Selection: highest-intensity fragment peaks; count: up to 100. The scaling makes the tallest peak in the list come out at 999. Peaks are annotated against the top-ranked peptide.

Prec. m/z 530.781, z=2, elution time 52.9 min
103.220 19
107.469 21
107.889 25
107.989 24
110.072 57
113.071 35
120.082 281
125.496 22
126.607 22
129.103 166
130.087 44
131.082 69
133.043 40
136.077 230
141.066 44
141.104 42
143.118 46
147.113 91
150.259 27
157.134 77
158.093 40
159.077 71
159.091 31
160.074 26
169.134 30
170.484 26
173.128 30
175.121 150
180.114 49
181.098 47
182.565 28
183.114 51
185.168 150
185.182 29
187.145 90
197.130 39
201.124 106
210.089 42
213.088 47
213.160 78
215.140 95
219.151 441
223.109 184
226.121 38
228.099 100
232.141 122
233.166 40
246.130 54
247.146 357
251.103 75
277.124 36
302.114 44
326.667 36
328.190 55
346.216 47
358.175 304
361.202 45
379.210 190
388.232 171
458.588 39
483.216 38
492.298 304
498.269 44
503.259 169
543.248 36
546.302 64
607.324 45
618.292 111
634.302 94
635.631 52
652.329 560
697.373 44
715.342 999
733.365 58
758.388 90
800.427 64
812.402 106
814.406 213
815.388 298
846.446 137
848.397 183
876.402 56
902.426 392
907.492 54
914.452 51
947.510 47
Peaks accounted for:
| m/z | ion |
|---|---|
| 120.082 | imm. F |
| 158.093 | y_1-NH3 |
| 175.121 | y_1 |
| 219.151 | a_2 |
| 232.141 | y_2 |
| 247.146 | b_2 |
| 346.216 | b_3 |
| 358.175 | y_7^2 |
| 388.232 | y_4 |
| 503.259 | y_5 |
| 618.292 | y_6 |
| 715.342 | y_7 |
| 812.402 | b_8-NH3 |
| 814.406 | y_8 |
Peptide: FVVPDN[+0.9840]VGGR
Confidence: near certain, 99%
Mods: deamidation on N6
Calculated mass: 1059.5349 Da
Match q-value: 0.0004
Observed mass: 1059.547 Da

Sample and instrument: Enzymatic digestion was performed using trypsin. Fragmentation was carried out by HCD, with Orbitrap Fusion Lumos as the instrument.